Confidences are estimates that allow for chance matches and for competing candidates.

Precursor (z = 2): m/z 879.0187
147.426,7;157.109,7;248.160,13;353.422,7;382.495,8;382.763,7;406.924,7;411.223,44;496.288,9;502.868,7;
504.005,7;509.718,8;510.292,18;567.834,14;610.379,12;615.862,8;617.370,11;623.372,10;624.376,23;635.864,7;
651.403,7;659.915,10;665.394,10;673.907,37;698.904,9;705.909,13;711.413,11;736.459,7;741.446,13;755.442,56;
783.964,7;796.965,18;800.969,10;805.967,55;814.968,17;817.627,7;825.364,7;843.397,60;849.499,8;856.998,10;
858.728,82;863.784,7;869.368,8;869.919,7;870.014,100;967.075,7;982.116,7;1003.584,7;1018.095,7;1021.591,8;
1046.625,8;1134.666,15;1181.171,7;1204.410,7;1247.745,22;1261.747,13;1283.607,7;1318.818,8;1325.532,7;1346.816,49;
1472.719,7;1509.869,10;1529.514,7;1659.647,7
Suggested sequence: RPLESKPVNILVYTK 99%
Chemical formula: C81H137N21O22 | Mass error: -1.1 ppm | Intensity explained: 56% | Bond coverage: 9 of 14 | Neutral mass: 1756.023 Da | Order not fixed by the main ion series: P2-E4, S5-K6, P7-N9
Assigned peaks: y2 248.16; y3 411.22; b4 496.29; y4 510.29; b10^2 567.83; b11-17^2 615.86; y5 623.37; b11^2 624.38; b12-17^2 665.39; b12^2 673.91; b6 711.41; y6 736.46; b13^2 755.44; b14-18^2 796.97; y14^2 800.97; b14^2 805.97; precursor-18^2 870.01; y9 1046.63; b10 1134.67; b11 1247.75; y11 1261.75; a12 1318.82; b12 1346.82; b13 1509.87

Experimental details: Experimental condition: run type: standard. Precursors were fragmented using HCD. Material: synthetic peptides.